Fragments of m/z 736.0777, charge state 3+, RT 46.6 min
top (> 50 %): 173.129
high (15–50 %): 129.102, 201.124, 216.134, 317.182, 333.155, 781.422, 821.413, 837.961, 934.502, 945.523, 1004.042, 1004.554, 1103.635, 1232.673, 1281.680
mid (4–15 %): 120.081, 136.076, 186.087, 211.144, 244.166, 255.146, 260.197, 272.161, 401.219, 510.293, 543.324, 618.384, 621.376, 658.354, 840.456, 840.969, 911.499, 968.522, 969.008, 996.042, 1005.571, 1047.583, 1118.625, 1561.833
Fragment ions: 129.10 [y(1)-18], 136.08 [imm. Y], 216.13 [b(2)], 244.17 [y(2)], 272.16 [y(5)^2], 317.18 [b(3)], 510.29 [b(5)-17], 543.32 [y(5)], 658.35 [y(6)], 821.41 [y(7)], 840.46 [y(15)^2], 934.50 [y(8)], 945.52 [y(17)^2], 996.04 [y(18)^2], 1047.58 [y(9)], 1118.63 [y(10)], 1281.68 [y(11)]
Peptide: SKTPIIDAVYAILYDGKNPK - 0.99
Molecular formula: C102H164N24O30
Monoisotopic mass: 2205.2045 Da
Mass error: +3.1 ppm
Intensity explained: 39%
Bond coverage: 11 of 19
Source protein: Glycerol-3-phosphate dehydrogenase (Celly_1103, F0RFI4)
Protein positions: 303-322
Organism: Cellulophaga lytica
Stretches of unproven order: S1-K2, P4-I5, I6-V9, G16-N18, P19-K20
Likely interfering peptide: SIANFIDTLEVSDAIKTELK (3+, m/z 736.40): 201.12 [b(2)], 260.20 [y(2)], 618.38 [y(5)], 1103.64 [y(10)], 1232.67 [y(11)], 1561.83 [y(14)]

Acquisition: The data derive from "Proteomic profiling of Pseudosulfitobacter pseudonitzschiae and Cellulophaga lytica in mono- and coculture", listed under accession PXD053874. The study's record names Cellulophaga lytica and Pseudosulfitobacter pseudonitzschiae. Experimental condition: material: cells from agar colonies; medium: RMAR agar (1.2% agar). enzyme=trypsin. Instrument: Orbitrap Exploris 480; fragmentation: HCD.